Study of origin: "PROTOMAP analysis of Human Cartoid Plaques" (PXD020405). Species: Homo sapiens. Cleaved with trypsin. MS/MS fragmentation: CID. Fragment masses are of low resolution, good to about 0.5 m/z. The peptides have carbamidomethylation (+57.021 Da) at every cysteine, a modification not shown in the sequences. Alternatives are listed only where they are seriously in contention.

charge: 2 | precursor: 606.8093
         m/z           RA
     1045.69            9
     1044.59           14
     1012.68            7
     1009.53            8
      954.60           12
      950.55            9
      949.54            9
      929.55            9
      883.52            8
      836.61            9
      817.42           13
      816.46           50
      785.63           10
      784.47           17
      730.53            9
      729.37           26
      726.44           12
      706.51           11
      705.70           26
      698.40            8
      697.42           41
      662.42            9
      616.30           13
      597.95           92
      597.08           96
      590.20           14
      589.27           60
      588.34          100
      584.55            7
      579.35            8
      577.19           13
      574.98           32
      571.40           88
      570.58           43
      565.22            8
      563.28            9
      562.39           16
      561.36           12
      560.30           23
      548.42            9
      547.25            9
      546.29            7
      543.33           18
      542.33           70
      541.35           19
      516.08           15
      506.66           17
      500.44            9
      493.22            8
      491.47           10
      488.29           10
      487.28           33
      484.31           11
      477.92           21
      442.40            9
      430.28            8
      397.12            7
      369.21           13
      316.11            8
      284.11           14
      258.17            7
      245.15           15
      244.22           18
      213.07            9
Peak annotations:
- 430.28: y4+
- 487.28: y5+ +G
- 616.30: y6+ +E
- 729.37: y7+ +L
- 816.46: y8+ +S
- 929.55: y9+ +L
- 1044.59: y10+ +D
- 571.40: y11++ +P
- 284.11: b3+ +APD
- 397.12: b4+ +L
- 484.31: b5+ +S
- 726.44: b7+ +LE
- 1009.53: b10+ +GPE
- 316.11: y3-NH3+
- 579.35: b6-H2O+
- 369.21: a4+
- 488.29: y5+ isotope
- 730.53: y7+ isotope
- 817.42: y8+ isotope
- 1045.69: y10+ isotope
Leading candidate: APDLSLEGPEGK
ID confidence: 99%
Modifications: none
Calculated mass: 1211.6034 Da
Mass error: +0.5 ppm
Intensity explained: 27%
Backbone bonds with an ion: 9 of 11
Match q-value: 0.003
Protein's organism: Homo sapiens
Precursor neutral mass: 1211.604 Da
Specificity: one end was not made by the enzyme
Stretches of unproven order: P9-E10, G11-K12